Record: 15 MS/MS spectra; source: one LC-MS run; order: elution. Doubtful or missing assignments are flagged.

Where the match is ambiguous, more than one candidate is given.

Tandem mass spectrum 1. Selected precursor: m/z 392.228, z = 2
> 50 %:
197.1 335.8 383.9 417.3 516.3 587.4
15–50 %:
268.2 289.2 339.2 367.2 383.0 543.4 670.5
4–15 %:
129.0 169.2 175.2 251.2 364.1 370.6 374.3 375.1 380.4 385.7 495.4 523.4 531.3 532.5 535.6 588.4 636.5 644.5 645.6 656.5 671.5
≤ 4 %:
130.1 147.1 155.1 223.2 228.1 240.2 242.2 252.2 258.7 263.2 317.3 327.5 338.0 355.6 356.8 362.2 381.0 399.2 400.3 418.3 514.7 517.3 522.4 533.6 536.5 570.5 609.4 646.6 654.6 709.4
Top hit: [+26.0157]-LGAVQNR
Assignment confidence: 70%
Peak assignments: y1+ at 175.2 | y2+ at 289.2 | y3+ at 417.3 | y4+ at 516.3 | y5+ at 587.4 | b2+ at 197.1 | b3+ at 268.2 | b4+ at 367.2 | b5+ at 495.4 | b6+ at 609.4 | y3-H2O+ at 399.2 | a2+ at 169.2 | a3+ at 240.2 | precursor-H2O++ at 383.0 | y3+ iso1 at 418.3 | y4+ iso1 at 517.3 | y5+ iso1 at 588.4

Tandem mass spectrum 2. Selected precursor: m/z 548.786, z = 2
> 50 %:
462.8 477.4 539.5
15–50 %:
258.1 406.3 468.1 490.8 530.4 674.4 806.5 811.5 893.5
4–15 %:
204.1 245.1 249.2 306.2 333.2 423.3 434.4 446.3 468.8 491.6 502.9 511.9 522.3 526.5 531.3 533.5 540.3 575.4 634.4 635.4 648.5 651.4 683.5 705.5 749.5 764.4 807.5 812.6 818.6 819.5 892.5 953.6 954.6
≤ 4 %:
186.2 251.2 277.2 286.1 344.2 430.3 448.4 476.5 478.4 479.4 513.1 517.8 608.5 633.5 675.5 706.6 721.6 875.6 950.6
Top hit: [+57.0215]-DLHVEIEGK
Assignment confidence: 60%
Alternatives: D[+57.0215]LHVEIEGK, probability 15%
Peak assignments, taking the likeliest candidate: y2+ at 204.1 | y3+ at 333.2 | y4+ at 446.3 | y5+ at 575.4 | y6+ at 674.4 | y7+ at 811.5 | y7++ at 406.3 | y8++ at 462.8 | b2+ at 286.1 | b3+ at 423.3 | b4+ at 522.3 | b5+ at 651.4 | b6+ at 764.4 | b7+ at 893.5 | b8+ at 950.6 | y2-H2O+ at 186.2 | a2+ at 258.1 | precursor-H2O++ at 539.5 | y6+ iso1 at 675.5 | y7+ iso1 at 812.6

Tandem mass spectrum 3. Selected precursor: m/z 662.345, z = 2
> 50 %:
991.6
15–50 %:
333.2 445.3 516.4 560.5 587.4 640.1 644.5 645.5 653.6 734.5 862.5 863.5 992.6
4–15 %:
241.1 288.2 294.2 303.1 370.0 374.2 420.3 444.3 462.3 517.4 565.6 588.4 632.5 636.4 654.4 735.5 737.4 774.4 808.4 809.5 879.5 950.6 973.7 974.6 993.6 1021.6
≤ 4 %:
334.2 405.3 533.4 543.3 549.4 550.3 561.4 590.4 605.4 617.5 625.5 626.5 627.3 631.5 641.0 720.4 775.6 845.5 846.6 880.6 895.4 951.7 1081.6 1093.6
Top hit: [+57.0215]-FKEQFAAAAAGR
Assignment confidence: 70%
Peak assignments: y3+ at 303.1 | y4+ at 374.2 | y6+ at 516.4 | y7+ at 587.4 | y7++ at 294.2 | y8+ at 734.5 | y9+ at 862.5 | y10+ at 991.6 | y11++ at 560.5 | b2+ at 333.2 | b3+ at 462.3 | b4+ at 590.4 | b5+ at 737.4 | b6+ at 808.4 | b7+ at 879.5 | b8+ at 950.6 | b9+ at 1021.6 | y9-NH3+ at 845.5 | b3-H2O+ at 444.3 | b5-NH3+ at 720.4 | y5+ or b3-NH3+ at 445.3 | precursor-H2O++ at 653.6 | y6+ iso1 at 517.4 | y7+ iso1 at 588.4 | y8+ iso1 at 735.5 | y9+ iso1 at 863.5 | b7+ iso1 at 880.6 | b8+ iso1 at 951.7 | y10+ iso1 at 992.6

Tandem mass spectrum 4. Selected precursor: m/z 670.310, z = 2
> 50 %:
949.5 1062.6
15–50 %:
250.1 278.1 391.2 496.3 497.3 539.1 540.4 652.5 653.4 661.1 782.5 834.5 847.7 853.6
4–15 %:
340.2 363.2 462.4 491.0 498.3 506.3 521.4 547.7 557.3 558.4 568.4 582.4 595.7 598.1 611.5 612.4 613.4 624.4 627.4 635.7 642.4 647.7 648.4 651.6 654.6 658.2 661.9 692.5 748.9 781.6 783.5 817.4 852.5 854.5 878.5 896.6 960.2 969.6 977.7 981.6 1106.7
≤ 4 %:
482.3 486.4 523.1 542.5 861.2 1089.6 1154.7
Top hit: NYIN[+0.9840]GEWVESK
Assignment confidence: 99%
Peak assignments: y4+ at 462.4 | y5+ at 648.4 | y7+ at 834.5 | y8+ at 949.5 | y9+ at 1062.6 | b2+ at 278.1 | b3+ at 391.2 | b4+ at 506.3 | b6+ at 692.5 | b7+ at 878.5 | b8+ at 977.7 | b9+ at 1106.7 | y7-NH3+ at 817.4 | b9-NH3+ at 1089.6 | a2+ at 250.1

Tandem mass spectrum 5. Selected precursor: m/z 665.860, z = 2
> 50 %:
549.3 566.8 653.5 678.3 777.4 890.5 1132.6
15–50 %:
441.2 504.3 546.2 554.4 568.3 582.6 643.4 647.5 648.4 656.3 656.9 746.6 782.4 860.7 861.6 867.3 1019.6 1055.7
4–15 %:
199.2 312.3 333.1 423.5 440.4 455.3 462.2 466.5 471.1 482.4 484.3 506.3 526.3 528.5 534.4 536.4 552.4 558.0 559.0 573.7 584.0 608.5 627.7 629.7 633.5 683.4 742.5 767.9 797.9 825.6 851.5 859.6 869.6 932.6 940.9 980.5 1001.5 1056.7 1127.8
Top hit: VVIELVESEE[+57.0215]K
Assignment confidence: 45%
Alternatives: VVIELVESE[+57.0215]EK, probability 20%; VVIELVESEEK[+57.0215], probability 10%
Peak assignments, taking the likeliest candidate: y2+ at 333.1 | y3+ at 462.2 | y4+ at 549.3 | y5+ at 678.3 | y6+ at 777.4 | y7+ at 890.5 | y8+ at 1019.6 | y9+ at 1132.6 | y9++ at 566.8 | b2+ at 199.2 | b3+ at 312.3 | b4+ at 441.2 | b5+ at 554.4 | b6+ at 653.5 | b7+ at 782.4 | b8+ at 869.6 | y8-H2O+ at 1001.5 | b5-H2O+ at 536.4 | b8-H2O+ at 851.5 | b9-H2O+ at 980.5 | precursor-H2O++ at 656.9

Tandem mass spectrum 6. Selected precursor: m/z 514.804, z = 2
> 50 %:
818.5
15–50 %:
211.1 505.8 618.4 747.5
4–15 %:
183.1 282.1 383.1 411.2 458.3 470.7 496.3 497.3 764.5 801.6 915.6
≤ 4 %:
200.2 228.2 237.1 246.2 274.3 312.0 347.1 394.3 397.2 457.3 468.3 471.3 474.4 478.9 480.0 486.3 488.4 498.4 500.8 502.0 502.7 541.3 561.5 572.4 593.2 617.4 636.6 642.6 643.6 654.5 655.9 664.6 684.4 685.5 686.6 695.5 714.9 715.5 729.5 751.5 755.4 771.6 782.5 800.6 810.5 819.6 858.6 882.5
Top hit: no peptide assigned

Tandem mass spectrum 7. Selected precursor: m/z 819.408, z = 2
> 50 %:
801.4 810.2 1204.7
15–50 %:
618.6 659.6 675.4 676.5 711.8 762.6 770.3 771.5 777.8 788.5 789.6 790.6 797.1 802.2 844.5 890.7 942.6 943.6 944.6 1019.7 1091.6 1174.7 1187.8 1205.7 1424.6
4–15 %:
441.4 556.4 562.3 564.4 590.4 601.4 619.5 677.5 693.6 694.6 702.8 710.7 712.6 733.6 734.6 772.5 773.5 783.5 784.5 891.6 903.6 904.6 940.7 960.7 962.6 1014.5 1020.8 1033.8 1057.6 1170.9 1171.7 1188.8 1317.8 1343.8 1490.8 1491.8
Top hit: YGVIGQ[+0.9840]ETNGPGGLFK
Assignment confidence: 40%
Alternatives: YGVIGQETNGPGGLFK as its M+1 isotope, probability 30%
Peak assignments, taking the likeliest candidate: y6+ at 618.6 | y7+ at 675.4 | y8+ at 789.6 | y9+ at 890.7 | y10+ at 1019.7 | y12+ at 1205.7 | b12+ at 1174.7 | b6-H2O+ at 601.4 | precursor-H2O++ at 810.2 | y8+ iso1 at 790.6 | y9+ iso1 at 891.6 | y10+ iso1 at 1020.8

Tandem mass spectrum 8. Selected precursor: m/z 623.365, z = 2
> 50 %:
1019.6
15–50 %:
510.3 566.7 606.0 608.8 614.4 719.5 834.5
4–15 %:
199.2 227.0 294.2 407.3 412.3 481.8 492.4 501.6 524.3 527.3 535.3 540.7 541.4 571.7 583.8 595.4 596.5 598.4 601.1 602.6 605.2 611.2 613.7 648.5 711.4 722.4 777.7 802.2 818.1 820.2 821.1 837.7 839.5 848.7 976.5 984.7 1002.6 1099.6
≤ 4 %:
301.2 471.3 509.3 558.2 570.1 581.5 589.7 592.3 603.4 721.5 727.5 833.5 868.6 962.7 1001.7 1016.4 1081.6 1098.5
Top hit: LIGQN[+0.9840]ALQLFK
Assignment confidence: 98%
Peak assignments: y2+ at 294.2 | y3+ at 407.3 | y4+ at 535.3 | y5+ at 648.5 | y6+ at 719.5 | y7+ at 834.5 | y8+ at 962.7 | y8++ at 481.8 | y9+ at 1019.6 | y10++ at 566.7 | b2+ at 227.0 | b4+ at 412.3 | b5+ at 527.3 | b6+ at 598.4 | b7+ at 711.4 | b8+ at 839.5 | b10+ at 1099.6 | y9-NH3+ at 1002.6 | b5-H2O+ at 509.3 | b10-H2O+ at 1081.6 | a2+ at 199.2 | b5-NH3+ or y9++ at 510.3 | precursor-H2O++ at 614.4

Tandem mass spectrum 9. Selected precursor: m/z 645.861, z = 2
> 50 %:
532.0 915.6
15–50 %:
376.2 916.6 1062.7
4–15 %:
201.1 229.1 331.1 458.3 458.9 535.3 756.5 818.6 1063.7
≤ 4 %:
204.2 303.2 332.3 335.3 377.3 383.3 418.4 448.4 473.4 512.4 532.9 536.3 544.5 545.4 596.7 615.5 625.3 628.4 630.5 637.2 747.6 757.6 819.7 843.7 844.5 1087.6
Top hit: none found

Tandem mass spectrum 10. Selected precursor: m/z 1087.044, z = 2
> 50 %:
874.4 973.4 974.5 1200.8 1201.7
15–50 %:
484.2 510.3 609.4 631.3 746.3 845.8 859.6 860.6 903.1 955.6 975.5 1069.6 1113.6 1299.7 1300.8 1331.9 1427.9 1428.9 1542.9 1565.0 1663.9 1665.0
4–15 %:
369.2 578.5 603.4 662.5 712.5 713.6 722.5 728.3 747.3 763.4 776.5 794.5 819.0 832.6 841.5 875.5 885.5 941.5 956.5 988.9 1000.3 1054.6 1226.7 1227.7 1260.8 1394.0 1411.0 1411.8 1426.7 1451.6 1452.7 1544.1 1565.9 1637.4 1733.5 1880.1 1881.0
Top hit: [+26.0157]-LGGDDFDQVIIDHLVSEFK
Assignment confidence: 90%
Peak assignments: y4+ at 510.3 | y5+ at 609.4 | y6+ at 722.5 | y7+ at 859.6 | y8+ at 974.5 | y10+ at 1200.8 | y11+ at 1299.7 | y12+ at 1427.9 | y13+ at 1542.9 | y14++ at 845.8 | y15++ at 903.1 | b4+ at 369.2 | b5+ at 484.2 | b6+ at 631.3 | b7+ at 746.3 | b8+ at 874.4 | b9+ at 973.4 | b13+ at 1451.6 | b15+ at 1663.9 | b15++ at 832.6 | b17+ at 1880.1 | y7-H2O+ at 841.5 | y12-NH3+ at 1411.0 | b7-H2O+ at 728.3 | b9-H2O+ at 955.6 | b10-NH3+ or y9-H2O+ at 1069.6 | b7+ iso1 at 747.3 | y7+ iso1 at 860.6 | b8+ iso1 at 875.5 | y8+ iso1 at 975.5 | y10+ iso1 at 1201.7 | y11+ iso1 at 1300.8 | y12+ iso1 at 1428.9 | y13+ iso1 at 1544.1 | b15+ iso1 at 1665.0 | b17+ iso1 at 1881.0

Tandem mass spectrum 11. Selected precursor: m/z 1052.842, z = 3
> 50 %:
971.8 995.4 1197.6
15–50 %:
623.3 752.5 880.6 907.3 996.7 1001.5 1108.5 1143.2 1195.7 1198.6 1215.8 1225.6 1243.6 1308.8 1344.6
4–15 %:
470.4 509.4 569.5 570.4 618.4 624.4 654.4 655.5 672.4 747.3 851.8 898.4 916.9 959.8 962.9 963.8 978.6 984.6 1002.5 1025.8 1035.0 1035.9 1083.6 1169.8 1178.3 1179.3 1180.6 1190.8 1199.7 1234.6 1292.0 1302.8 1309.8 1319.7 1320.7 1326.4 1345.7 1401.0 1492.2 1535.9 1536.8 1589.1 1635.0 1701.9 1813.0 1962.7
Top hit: [+57.0215]-GNQDSISLETIEPFLFLSIDQENGNYR
Assignment confidence: 35%
Alternatives: GNQD[+57.0215]SISLETIEPFLFLSIDQENGNYR, probability 10%
Peak assignments, taking the likeliest candidate: y4+ at 509.4 | y5+ at 623.3 | y6+ at 752.5 | y7+ at 880.6 | y8+ at 995.4 | y9+ at 1108.5 | y10+ at 1195.7 | y11+ at 1308.8 | y15+ at 1813.0 | y15++ at 907.3 | y16++ at 971.8 | y19++ at 1143.2 | y21++ at 1243.6 | y24++ at 1401.0 | b6+ at 672.4 | b9+ at 1001.5 | b11+ at 1215.8 | b12+ at 1344.6 | b14+ at 1589.1 | b15+ at 1701.9 | b15++ at 851.8 | b26++ at 1492.2 | y8-NH3+ at 978.6 | y20-H2O++ at 1190.8 | b6-H2O+ at 654.4 | b9-NH3+ at 984.6 | b11-H2O+ at 1197.6 | y5+ iso1 at 624.4 | b9+ iso1 at 1002.5 | b11-H2O+ iso1 at 1198.6 | y11+ iso1 at 1309.8 | b12+ iso1 at 1345.7

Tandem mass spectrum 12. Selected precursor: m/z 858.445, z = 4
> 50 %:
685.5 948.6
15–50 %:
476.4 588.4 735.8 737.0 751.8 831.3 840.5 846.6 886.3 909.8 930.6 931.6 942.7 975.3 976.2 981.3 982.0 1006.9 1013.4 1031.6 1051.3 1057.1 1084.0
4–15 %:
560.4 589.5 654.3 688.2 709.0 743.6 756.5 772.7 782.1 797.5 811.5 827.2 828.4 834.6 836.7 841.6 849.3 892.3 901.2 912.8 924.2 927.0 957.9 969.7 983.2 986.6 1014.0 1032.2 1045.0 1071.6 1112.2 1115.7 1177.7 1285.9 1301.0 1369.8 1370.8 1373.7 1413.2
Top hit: FDILVPITEFDRDVWNTPN[+0.9840]NIVNQLSELK
Assignment confidence: 40%
Alternatives: FDILVPITEFDRDVWNTPNN[+0.9840]IVNQLSELK, probability 35%; FDILVPITEFDRDVWN[+0.9840]TPNNIVNQLSELK, probability 5%
Peak assignments, taking the likeliest candidate: y4+ at 476.4 | y8+ at 930.6 | y12+ at 1369.8 | y15++ at 886.3 | y23++ at 1373.7 | y24+++ at 948.6 | b5+ at 588.4 | b6+ at 685.5 | b14++ at 831.3 | b15++ at 924.2 | b16++ at 981.3 | b17++ at 1031.6 | b22++ at 1301.0 | a5+ at 560.4 | y12+ iso1 at 1370.8

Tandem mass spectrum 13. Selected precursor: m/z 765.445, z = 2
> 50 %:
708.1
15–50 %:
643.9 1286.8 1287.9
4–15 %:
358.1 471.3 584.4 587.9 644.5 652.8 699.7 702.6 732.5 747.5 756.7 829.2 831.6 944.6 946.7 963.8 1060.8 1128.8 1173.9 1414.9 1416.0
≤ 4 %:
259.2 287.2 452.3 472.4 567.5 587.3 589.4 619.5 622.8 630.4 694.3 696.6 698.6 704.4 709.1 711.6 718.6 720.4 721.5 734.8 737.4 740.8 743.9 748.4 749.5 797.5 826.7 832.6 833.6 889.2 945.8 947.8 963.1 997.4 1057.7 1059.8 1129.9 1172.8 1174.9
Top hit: [+26.0157]-IFAILNQHPIIQP
Assignment confidence: 85%
Peak assignments: y5+ at 567.5 | y6+ at 704.4 | y9+ at 1059.8 | y10+ at 1172.8 | b2+ at 287.2 | b3+ at 358.1 | b4+ at 471.3 | b5+ at 584.4 | b6+ at 698.6 | b7+ at 826.7 | b9+ at 1060.8 | b10+ at 1173.9 | b11+ at 1286.8 | b11++ at 643.9 | b12+ at 1414.9 | b12++ at 708.1 | y4-H2O+ at 452.3 | a2+ at 259.2 | b4+ iso1 at 472.4 | b10+ iso1 at 1174.9 | b11+ iso1 at 1287.9

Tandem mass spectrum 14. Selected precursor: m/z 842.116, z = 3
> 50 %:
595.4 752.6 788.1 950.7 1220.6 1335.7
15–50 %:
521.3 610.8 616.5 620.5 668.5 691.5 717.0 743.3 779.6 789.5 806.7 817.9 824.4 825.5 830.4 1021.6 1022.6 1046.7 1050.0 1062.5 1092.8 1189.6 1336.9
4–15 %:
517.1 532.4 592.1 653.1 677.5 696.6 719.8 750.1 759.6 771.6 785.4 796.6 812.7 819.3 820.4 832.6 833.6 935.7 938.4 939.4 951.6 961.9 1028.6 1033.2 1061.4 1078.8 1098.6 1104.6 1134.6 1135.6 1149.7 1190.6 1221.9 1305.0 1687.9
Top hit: [+26.0157]-IVWHFDDPLADPAAIPLYFVAK
Assignment confidence: 35%
Peak assignments: y8+ at 950.7 | y9+ at 1021.6 | y10+ at 1092.8 | y11++ at 595.4 | y12++ at 653.1 | b6+ at 824.4 | b9+ at 1149.7 | b10+ at 1220.6 | b10++ at 610.8 | b11+ at 1335.7 | b11++ at 668.5 | b12++ at 717.0 | b13++ at 752.6 | b14++ at 788.1 | b15+ at 1687.9 | b19++ at 1104.6 | y7-NH3+ at 820.4 | b5-H2O+ at 691.5 | y11+ or b21++ at 1189.6 | b6+ iso1 at 825.5 | y8+ iso1 at 951.6 | y9+ iso1 at 1022.6 | b11+ iso1 at 1336.9

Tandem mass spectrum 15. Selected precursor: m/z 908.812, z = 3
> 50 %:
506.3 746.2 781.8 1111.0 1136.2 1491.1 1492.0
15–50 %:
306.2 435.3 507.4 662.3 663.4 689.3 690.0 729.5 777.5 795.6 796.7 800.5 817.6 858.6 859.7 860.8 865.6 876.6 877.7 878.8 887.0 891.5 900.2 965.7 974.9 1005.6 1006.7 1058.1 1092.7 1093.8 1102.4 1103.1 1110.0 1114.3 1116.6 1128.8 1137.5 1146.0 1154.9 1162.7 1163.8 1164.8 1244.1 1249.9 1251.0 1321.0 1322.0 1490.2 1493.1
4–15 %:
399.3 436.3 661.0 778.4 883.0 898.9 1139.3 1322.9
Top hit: [+57.0215]-VEIAPEVIEVIAGIAASEVDGVAEMR
Assignment confidence: 50%
Alternatives: VE[+57.0215]IAPEVIEVIAGIAASEVDGVAEMR, probability 10%
Peak assignments, taking the likeliest candidate: y2+ at 306.2 | y3+ at 435.3 | y4+ at 506.3 | y6+ at 662.3 | y7+ at 777.5 | y8+ at 876.6 | y9+ at 1005.6 | y10+ at 1092.7 | b3+ at 399.3 | b7+ at 795.6 | b11+ at 1249.9 | b12+ at 1321.0 | b14+ at 1491.1 | b14++ at 746.2 | b15++ at 781.8 | b17++ at 860.8 | b19++ at 974.9 | b22++ at 1110.0 | b23++ at 1146.0 | y8-H2O+ at 858.6 | y18-H2O++ at 900.2 | y23-H2O++ at 1154.9 | y19++ or b19-H2O++ at 965.7 | y11+ or y23++ at 1163.8 | y3+ iso1 at 436.3 | y4+ iso1 at 507.4 | y7+ iso1 at 778.4 | y8+ iso1 at 877.7 | y10+ iso1 at 1093.8 | b11+ iso1 at 1251.0 | b12+ iso1 at 1322.0

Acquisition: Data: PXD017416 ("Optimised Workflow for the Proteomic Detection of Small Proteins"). Taxonomy: Bacillus subtilis subsp. subtilis str. 168. Sample conditions: strain: 168 trp+; material: cells; extract: trypsin digest; method: LTQ Orbitrap Elite, CID. Protease used: trypsin. The spectra were recorded with CID fragmentation. MS2 resolution: low (0.5 m/z tolerance).